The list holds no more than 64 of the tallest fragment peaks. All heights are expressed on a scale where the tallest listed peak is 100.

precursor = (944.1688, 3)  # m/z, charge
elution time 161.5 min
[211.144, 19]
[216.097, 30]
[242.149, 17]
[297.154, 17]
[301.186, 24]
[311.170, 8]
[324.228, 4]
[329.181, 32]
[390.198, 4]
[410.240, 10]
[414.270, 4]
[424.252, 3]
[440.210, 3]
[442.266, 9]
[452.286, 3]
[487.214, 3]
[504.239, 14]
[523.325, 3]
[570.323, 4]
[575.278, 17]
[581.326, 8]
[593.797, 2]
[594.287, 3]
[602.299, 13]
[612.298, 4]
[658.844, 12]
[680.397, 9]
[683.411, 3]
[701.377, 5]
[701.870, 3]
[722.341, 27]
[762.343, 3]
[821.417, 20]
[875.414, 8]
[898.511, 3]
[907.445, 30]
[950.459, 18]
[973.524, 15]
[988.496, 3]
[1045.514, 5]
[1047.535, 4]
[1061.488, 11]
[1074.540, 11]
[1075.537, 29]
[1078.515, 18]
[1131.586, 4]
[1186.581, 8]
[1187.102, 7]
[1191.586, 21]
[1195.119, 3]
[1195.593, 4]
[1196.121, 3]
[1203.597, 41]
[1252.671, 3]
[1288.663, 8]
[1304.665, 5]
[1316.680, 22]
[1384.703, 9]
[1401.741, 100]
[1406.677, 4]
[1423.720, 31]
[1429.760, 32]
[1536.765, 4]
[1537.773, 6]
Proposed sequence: SAGLIQISDPAQLLPIIQEVFANNEK, carrying a sodium ion in place of a proton (+21.982 Da) at an undetermined site
Probability correct: 0.90
Source protein: Aspartyl/glutamyl-tRNA(Asn/Gln) amidotransferase subunit B (gatB, Q8DSG6)
Protein's organism: Streptococcus mutans
Annotated peaks:
mz,ion
1401.741,y12
1203.597,b12
1429.760,b14
329.181,b4
216.097,b3
907.445,b9
1075.537,b11
722.341,y6
301.186,a4
1316.680,b13
1191.586,y10
821.417,y7
211.144,internal LP
1078.515,y9
950.459,y8
297.154,internal PAQ
242.149,internal IQ
575.278,y5
504.239,y4
1061.488,y9-17
1074.540,y19^2
410.240,internal PAQL
1384.703,y12-17
442.266,b5
680.397,internal PIIQEV
311.170,b4-18
581.326,internal PIIQE
1186.581,b12-17
701.377,y12^2
414.270,a5
390.198,y3
324.228,internal LLP
570.323,b6
683.411,b7
1195.119,y21^2
452.286,internal QLLP
523.325,internal PAQLL
424.252,b5-18
487.214,y4-17

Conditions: The analysed material came from Streptococcus mutans serotype C. Sample conditions: material: cytoplasmic membrane; medium: Terleckyj defined medium; genotype: sfp deletion. Protease used: trypsin. Acquisition was done on Q Exactive HF.